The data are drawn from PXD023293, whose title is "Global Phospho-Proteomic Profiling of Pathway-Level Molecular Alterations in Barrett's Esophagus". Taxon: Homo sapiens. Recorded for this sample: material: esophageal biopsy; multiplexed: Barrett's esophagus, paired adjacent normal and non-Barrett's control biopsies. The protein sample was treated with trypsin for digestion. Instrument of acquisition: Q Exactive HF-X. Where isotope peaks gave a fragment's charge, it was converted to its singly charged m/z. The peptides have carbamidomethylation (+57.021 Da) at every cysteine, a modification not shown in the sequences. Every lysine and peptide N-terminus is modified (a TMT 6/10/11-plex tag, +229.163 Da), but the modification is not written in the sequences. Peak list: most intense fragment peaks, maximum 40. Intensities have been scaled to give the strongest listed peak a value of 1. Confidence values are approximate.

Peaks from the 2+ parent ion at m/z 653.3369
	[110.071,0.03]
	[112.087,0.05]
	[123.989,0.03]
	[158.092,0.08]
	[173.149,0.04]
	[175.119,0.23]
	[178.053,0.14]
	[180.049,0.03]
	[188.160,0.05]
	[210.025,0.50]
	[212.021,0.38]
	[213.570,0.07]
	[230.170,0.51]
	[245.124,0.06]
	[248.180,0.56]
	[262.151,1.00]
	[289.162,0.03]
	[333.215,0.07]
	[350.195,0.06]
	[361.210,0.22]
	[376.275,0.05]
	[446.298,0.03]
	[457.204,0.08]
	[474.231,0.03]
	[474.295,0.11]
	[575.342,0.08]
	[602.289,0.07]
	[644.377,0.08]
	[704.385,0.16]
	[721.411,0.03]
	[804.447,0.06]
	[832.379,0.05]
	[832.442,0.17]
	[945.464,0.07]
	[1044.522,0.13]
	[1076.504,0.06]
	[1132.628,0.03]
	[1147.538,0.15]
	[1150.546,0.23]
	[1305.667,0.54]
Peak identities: 112.087 = Imm-R-NH3; 158.092 = y(1)-NH3+; 175.119 = y(1)+; 230.170 = whole tag; 245.124 = y(2)-NH3+; 262.151 = y(2)+; 333.215 = a(1)+; 361.210 = b(1)+; 446.298 = a(2)+; 457.204 = y(4)-NH3+; 474.231 = y(4)+; 474.295 = b(2)+; 575.342 = b(3)+; 602.289 = y(5)+; 704.385 = b(4)+; 804.447 = a(5)+; 832.379 = y(7)+; 832.442 = b(5)+; 945.464 = y(8)+; 1044.522 = b(7)+; 1305.667 = parent+
Proposed peptide: MITEQPDSR (prob. 0.99)
Modifications: only the fixed ones; Cleavages seen: 7 of 8; Protein's organism: Homo sapiens; Residues whose order the peaks leave open: P6-D7